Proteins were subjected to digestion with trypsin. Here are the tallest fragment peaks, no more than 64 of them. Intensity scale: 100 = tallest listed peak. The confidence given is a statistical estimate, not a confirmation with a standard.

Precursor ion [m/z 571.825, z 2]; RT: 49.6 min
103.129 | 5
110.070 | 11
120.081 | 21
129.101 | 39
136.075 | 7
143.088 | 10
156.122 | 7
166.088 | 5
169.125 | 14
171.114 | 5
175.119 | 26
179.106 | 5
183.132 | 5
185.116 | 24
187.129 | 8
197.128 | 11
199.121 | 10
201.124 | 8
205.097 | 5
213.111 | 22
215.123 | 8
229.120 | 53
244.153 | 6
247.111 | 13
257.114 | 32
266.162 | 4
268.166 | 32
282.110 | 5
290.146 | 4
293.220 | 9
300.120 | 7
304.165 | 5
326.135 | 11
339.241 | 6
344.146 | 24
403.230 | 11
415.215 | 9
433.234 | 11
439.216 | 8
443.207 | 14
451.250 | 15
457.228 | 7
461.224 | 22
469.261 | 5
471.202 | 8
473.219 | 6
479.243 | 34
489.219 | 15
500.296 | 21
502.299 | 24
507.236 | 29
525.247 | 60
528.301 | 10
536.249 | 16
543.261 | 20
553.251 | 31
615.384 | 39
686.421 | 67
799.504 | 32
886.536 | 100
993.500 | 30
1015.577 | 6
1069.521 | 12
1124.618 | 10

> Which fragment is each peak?
* 175.119 = y1
* 290.146 = y2
* 403.230 = y3
* 502.299 = y4
* 615.384 = y5
* 686.421 = y6
* 799.504 = y7
* 886.536 = y8
* 1015.577 = y9
* 257.114 = b2
* 344.146 = b3
* 457.228 = b4
* 326.135 = b3-18
* 439.216 = b4-18
* 229.120 = a2

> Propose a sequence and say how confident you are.
(+26)-TESLALVIDR, highly likely, 85% or anything else, less likely, 15%

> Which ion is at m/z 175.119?
m/z 175.119: y1, the last residue (R), charge 1+.

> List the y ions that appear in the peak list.
y1, y2, y3, y4, y5, y6, y7, y8 and y9.

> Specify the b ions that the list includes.
b2, b3 and b4.

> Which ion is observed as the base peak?
m/z 886.536 represents y8, namely the last 8 residues (SLALVIDR), charge 1+.